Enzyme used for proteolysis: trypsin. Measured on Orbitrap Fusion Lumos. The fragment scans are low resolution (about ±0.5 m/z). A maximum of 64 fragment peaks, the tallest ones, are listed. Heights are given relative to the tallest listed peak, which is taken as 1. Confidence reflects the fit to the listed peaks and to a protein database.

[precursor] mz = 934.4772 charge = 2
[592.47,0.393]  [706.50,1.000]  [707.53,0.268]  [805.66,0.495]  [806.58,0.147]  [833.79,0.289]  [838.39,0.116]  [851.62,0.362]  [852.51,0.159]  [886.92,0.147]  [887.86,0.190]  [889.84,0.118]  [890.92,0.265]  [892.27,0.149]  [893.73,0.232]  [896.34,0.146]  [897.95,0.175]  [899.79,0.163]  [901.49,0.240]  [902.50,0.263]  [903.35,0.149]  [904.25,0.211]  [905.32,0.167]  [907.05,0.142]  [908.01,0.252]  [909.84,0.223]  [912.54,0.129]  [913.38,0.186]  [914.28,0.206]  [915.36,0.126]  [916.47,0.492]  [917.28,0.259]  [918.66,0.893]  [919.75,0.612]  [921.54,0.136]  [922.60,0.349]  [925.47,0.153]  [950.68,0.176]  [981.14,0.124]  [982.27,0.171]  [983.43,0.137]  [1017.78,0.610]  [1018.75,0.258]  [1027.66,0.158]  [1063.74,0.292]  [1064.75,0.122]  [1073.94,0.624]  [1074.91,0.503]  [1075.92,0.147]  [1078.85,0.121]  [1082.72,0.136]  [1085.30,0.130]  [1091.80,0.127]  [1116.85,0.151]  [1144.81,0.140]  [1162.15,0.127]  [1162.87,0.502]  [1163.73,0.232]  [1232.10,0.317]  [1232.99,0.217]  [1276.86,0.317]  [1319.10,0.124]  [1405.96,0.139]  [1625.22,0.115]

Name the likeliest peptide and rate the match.
- LYDASSDVVIVNPSNFK (confident)

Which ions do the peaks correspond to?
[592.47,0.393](y5)  [706.50,1.000](y6)  [707.53,0.268](y6 M+1)  [805.66,0.495](y7)  [806.58,0.147](y7 M+1)  [833.79,0.289](?)  [838.39,0.116](?)  [851.62,0.362](b8)  [852.51,0.159](b8 M+1)  [886.92,0.147](?)  [887.86,0.190](?)  [889.84,0.118](?)  [890.92,0.265](?)  [892.27,0.149](?)  [893.73,0.232](?)  [896.34,0.146](?)  [897.95,0.175](?)  [899.79,0.163](?)  [901.49,0.240](?)  [902.50,0.263](?)  [903.35,0.149](?)  [904.25,0.211](?)  [905.32,0.167](?)  [907.05,0.142](?)  [908.01,0.252](?)  [909.84,0.223](?)  [912.54,0.129](?)  [913.38,0.186](?)  [914.28,0.206](?)  [915.36,0.126](?)  [916.47,0.492](?)  [917.28,0.259](?)  [918.66,0.893](y8)  [919.75,0.612](y8 M+1)  [921.54,0.136](?)  [922.60,0.349](?)  [925.47,0.153](?)  [950.68,0.176](b9)  [981.14,0.124](?)  [982.27,0.171](?)  [983.43,0.137](?)  [1017.78,0.610](y9)  [1018.75,0.258](y9 M+1)  [1027.66,0.158](?)  [1063.74,0.292](b10)  [1064.75,0.122](b10 M+1)  [1073.94,0.624](?)  [1074.91,0.503](?)  [1075.92,0.147](?)  [1078.85,0.121](?)  [1082.72,0.136](?)  [1085.30,0.130](?)  [1091.80,0.127](?)  [1116.85,0.151](y10)  [1144.81,0.140](b11-18)  [1162.15,0.127](?)  [1162.87,0.502](b11)  [1163.73,0.232](b11 M+1)  [1232.10,0.317](?)  [1232.99,0.217](?)  [1276.86,0.317](b12)  [1319.10,0.124](?)  [1405.96,0.139](y13)  [1625.22,0.115](?)

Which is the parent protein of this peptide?
Thioredoxin domain-containing protein (SELMODRAFT_232026, D8RQI9), residues 28 to 44; number of other genes with the same peptide: 1.

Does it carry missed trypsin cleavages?
Missed sites: 0.